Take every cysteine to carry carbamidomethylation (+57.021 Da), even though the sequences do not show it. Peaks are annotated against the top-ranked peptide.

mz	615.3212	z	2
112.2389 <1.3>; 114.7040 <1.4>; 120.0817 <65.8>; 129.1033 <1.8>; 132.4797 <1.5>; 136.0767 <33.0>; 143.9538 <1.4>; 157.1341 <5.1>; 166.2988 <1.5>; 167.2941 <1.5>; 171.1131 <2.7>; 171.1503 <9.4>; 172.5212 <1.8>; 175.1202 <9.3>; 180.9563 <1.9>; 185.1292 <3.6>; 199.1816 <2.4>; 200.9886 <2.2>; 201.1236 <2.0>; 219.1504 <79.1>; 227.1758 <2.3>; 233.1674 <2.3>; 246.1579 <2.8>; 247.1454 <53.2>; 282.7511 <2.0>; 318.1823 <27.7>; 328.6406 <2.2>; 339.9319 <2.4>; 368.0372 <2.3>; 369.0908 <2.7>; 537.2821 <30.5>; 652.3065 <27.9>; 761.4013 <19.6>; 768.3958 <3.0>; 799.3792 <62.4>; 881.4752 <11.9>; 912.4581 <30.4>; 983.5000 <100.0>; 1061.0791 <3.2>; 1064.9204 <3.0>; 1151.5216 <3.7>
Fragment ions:
175.1202,y1
246.1579,y2
537.2821,y4
652.3065,y5
799.3792,y6
912.4581,y7
983.5000,y8
247.1454,b2
318.1823,b3
219.1504,a2
157.1341,internal-AL-28
171.1131,internal-VA
185.1292,internal-AL
120.0817,imm F
136.0767,imm Y
Proposed peptide: FVALFDYQAR, good, 90%
Formula: C59H84N14O15
Mass error: +3.1 ppm
Explained intensity: 85%
Protein match: Tyrosine-protein kinase FRK (FRK, P42685)
Position in protein: 47-56
Organism: Homo sapiens

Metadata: The sample was sourced from Homo sapiens. Peptide fragmentation: HCD.